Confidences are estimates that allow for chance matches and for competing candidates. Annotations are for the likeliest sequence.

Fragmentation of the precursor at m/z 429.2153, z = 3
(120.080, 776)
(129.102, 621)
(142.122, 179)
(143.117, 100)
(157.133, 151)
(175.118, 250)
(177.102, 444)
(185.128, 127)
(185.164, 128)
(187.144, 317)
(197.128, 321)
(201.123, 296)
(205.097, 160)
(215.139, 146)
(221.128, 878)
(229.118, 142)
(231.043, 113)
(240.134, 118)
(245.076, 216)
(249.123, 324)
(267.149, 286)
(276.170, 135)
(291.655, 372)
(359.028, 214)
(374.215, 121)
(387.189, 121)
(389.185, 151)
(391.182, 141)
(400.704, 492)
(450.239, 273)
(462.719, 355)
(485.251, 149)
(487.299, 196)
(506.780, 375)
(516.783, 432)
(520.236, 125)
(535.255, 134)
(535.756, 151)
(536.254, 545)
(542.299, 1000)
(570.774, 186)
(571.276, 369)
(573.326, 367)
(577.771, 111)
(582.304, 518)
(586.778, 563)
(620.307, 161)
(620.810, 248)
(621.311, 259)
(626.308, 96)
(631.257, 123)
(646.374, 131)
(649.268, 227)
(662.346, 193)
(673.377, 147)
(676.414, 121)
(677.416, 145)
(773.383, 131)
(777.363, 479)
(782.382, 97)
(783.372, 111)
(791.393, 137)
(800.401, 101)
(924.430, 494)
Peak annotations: y(3) +KED (391.182); y(5) +EE (649.268); y(6) +K (777.363); y(6)++ (389.185); y(7) +F (924.430); y(7)++ (462.719); y(8)++ +F (536.254); y(9)++ +T (586.778); b(2) +IT (215.139); y(2)-H2O (245.076); y(5)-H2O (631.257); y(9)-H2O++ (577.771); b(2)-H2O (197.128); a(2) (187.144); internal KEE (387.189); F immonium (120.080)
Top candidate: ITFFKEEKED
Conf.: 99%
PTMs: none | Precursor error: +0.2 ppm | Matched intensity: 30% | Bond coverage: 6 of 9 | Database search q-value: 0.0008 | From protein: L-2-amino-thiazoline-4-carboxylic acid hydrolase (WMQ36_16800, A0ABV1DA39) | Protein positions: 161-170 | Protein's organism: Enterocloster hominis | Neutral mass: 1284.624 Da | Stretches of unproven order: K8-D10

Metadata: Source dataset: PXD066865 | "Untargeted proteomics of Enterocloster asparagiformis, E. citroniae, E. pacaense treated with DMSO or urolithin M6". Recorded for this sample: material: cell lysate; treatment: vehicle (DMSO); time: 4 h. Proteolysis: trypsin. Instrument = Orbitrap Fusion.